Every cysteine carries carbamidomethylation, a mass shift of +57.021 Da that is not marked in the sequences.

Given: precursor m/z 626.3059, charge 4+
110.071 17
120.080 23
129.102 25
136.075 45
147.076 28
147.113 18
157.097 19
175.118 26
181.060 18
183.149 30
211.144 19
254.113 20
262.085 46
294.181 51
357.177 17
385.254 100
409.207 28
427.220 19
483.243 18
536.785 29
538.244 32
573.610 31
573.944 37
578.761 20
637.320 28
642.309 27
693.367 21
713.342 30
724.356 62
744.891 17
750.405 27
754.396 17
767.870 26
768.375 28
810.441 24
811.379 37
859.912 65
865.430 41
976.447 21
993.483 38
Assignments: Imm-H = 110.071 | Imm-Y = 136.075 | y1 = 175.118 | a2 = 183.149 | b2 = 211.144 | b3-H2O = 294.181 | y3 = 385.254 | b4-H2O = 409.207 | b4 = 427.220 | y13+++ = 483.243 | y10++ = 536.785 | y16+++ = 573.610 | y16+++ M+1 = 573.944 | b7 = 642.309 | b8 = 713.342 | y13++ = 724.356 | y14++ = 767.870 | y14++ M+1 = 768.375 | y15++ = 811.379 | y16++ = 859.912
Rank 1: PLTDASGAAPSSPYDHGAGHIDPLR
ID confidence: 0.90
Alternative assignments: n/a
Modified residues: none | Molecular formula: C108H164N32O37 | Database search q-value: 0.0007 | Order taken from the database: P1-L2, T3-D4, A5-G7, P13-D15, H16-D22, P23-L24

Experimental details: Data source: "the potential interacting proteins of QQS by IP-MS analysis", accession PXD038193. Origin (species): Arabidopsis thaliana. Sample conditions: material: anthers; time: flower stage 12-15; genotype: wild type; extract: anti-GFP immunoprecipitation. The peptides come from proteins digested with trypsin. Instrument: LTQ; fragmentation: HCD.